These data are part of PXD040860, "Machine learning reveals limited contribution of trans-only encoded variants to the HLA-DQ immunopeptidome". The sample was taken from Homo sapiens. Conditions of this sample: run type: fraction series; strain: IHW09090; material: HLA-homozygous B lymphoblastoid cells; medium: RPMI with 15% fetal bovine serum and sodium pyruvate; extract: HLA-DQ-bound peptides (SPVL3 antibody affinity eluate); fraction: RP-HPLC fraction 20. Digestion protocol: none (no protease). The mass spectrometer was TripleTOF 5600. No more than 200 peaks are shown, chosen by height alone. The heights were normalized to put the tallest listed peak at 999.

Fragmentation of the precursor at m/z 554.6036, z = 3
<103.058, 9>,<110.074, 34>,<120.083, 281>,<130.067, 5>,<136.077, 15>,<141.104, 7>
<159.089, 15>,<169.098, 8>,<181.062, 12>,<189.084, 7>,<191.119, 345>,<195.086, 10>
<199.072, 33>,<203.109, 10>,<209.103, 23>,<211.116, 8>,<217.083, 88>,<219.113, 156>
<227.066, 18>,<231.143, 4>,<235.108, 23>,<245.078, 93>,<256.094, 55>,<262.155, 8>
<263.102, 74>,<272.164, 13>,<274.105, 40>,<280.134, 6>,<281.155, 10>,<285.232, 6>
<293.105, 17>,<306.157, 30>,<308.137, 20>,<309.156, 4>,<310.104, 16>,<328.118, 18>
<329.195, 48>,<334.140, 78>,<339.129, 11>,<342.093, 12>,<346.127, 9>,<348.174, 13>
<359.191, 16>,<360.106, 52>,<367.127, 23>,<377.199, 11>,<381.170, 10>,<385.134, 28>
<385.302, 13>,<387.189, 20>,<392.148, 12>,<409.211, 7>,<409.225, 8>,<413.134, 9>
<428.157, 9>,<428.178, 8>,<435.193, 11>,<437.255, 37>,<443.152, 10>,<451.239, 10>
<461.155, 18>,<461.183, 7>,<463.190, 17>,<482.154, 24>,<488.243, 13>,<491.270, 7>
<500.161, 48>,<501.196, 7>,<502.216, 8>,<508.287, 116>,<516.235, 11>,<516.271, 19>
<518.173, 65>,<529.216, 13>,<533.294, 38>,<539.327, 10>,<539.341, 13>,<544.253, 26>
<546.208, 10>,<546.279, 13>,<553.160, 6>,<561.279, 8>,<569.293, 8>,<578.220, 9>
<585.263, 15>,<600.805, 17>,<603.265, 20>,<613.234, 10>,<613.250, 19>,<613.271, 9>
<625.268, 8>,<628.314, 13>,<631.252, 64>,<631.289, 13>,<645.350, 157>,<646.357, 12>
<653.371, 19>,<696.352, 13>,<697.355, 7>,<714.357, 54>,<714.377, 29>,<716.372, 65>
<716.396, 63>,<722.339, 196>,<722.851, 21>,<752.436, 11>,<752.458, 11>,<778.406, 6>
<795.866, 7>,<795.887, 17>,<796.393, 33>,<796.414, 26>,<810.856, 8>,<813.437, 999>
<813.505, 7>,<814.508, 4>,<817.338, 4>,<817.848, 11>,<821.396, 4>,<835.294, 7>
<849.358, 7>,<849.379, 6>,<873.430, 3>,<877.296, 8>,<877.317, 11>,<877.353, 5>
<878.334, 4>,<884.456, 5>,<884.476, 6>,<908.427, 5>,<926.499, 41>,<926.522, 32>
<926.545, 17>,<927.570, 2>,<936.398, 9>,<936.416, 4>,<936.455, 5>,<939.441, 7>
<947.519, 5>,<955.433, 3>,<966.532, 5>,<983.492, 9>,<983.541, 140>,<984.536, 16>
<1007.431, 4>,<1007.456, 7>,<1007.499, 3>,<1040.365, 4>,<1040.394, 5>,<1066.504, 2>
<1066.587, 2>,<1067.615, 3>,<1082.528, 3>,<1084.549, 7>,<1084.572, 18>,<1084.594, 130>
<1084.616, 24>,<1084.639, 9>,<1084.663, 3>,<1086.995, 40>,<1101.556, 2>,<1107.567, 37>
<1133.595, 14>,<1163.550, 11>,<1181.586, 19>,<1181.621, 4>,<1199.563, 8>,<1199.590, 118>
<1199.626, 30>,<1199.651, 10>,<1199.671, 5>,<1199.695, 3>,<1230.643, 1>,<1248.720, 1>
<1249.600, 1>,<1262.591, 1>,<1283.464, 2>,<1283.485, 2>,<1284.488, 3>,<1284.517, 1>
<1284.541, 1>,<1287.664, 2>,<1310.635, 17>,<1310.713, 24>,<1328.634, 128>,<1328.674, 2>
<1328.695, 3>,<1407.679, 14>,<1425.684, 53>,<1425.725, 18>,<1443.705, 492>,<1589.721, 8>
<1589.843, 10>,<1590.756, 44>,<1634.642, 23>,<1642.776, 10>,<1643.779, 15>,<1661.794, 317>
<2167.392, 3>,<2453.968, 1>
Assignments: 281.155 [y2 +YV] | 437.255 [y3 +R] | 508.287 [y4 +A] | 645.350 [y5 +H] | 716.372 [y6 +A] | 813.437 [y7 +P] | 926.522 [y8 +L] | 983.541 [y9 +G] | 1084.594 [y10 +T] | 1199.626 [y11 +D] | 1328.634 [y12 +E] | 1443.705 [y13 +D] | 722.339 [y13++] | 1590.756 [y14 +F] | 795.887 [y14++] | 219.113 [b2 +AF] | 334.140 [b3 +D] | 463.190 [b4 +E] | 578.220 [b5 +D] | 849.358 [b8 +TGL] | 613.271 [b12++] | 491.270 [y4-NH3] | 628.314 [y5-NH3] | 796.414 [y7-NH3] | 966.532 [y9-NH3] | 1066.587 [y10-H2O] | 1181.586 [y11-H2O] | 1310.635 [y12-H2O] | 1425.684 [y13-H2O] | 191.119 [a2] | 1661.794 [precursor] | 141.104 [internal PA-CO] | 169.098 [internal PA] | 199.072 [internal DT-H2O] | 209.103 [internal AH] | 217.083 [internal DT] | 227.066 [internal DE-H2O] | 235.108 [internal FD-CO] | 245.078 [internal DE] | 256.094 [internal DTG-H2O] | 263.102 [internal FD] | 274.105 [internal DTG] | 306.157 [internal PAH] | 342.093 [internal DED-H2O] | 346.127 [internal EDT] | 360.106 [internal DED] | 387.189 [internal DTGL] | 392.148 [internal FDE] | 461.155 [internal DEDT] | 533.294 [internal PAHAR] | 110.074 [H immonium] | 120.083 [F immonium] | 136.077 [Y immonium] | 646.357 [y5 isotope] | 984.536 [y9 isotope]
Rank 1: AFDEDTGLPAHARYV (99%)
PTMs: none
Monoisotopic mass: 1660.7845 Da
Precursor error: +2.7 ppm
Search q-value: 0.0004
Taxon: Homo sapiens
Residues whose order the peaks leave open: Y14-V15